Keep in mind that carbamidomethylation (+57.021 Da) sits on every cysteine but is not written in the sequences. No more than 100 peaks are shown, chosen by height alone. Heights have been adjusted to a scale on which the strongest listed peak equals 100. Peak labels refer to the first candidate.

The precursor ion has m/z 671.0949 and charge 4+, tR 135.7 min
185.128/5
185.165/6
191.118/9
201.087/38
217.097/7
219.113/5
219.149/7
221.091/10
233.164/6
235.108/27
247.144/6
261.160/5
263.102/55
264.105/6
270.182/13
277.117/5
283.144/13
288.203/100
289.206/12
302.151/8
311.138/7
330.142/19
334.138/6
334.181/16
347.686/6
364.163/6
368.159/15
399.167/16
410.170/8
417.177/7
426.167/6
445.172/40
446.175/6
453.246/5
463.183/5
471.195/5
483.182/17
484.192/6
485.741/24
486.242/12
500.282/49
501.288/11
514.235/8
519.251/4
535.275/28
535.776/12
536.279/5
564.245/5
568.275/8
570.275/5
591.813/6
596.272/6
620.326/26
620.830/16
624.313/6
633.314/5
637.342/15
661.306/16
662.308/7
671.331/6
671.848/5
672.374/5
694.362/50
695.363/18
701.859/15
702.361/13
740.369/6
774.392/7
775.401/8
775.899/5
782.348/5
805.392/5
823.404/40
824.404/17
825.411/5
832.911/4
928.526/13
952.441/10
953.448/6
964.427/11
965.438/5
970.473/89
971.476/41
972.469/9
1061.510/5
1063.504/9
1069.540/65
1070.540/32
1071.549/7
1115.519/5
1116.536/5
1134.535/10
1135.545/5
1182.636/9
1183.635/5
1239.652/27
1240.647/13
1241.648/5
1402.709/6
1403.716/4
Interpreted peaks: y5 at 519.251; y9 at 964.427; y10 +V at 1063.504; y11 +A at 1134.535; y12++ +L at 624.313; b4 at 514.235; b5 +F at 661.306; b6 +I at 774.392; b9 +ASE at 1061.510; y11-H2O at 1116.536; a4 at 486.242; a5 at 633.314; b5 isotope at 662.308; y9 isotope at 965.438; y11 isotope at 1135.545
Proposed peptide: RNDQFIASELFLLAVSDDKGETGR - 90%
Error: +1.8 ppm; Bond coverage: 9 of 23; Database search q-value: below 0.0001; Protein match: Chaperone protein ClpB (clpB, Q1LLY8); Position in protein: 100-123; Observed mass: 2680.350 Da; Order not shown by the fragments: R1-Q4, A7-E9, L10-L12, S16-K19, G20-R24
Probable second peptide in the scan: EAFDFYGIVFEGHPDLR/3 at m/z 671.32, with b2 at 201.087; y2 at 288.203; b4 at 463.183; y4 at 500.282; y5 at 637.342; y6 at 694.362; y7 at 823.404; y8 at 970.473; y9 at 1069.540; y10 at 1182.636; y11 at 1239.652; y12 at 1402.709

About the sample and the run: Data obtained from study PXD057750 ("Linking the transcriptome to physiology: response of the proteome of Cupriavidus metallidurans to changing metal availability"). This sample is of Cupriavidus metallidurans CH34 origin. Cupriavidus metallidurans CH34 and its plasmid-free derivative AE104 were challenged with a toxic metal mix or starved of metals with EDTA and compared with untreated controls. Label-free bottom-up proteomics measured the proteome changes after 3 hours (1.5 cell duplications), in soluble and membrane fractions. Digestion was done with trypsin. Instrument and fragmentation method: Orbitrap Exploris 480, HCD.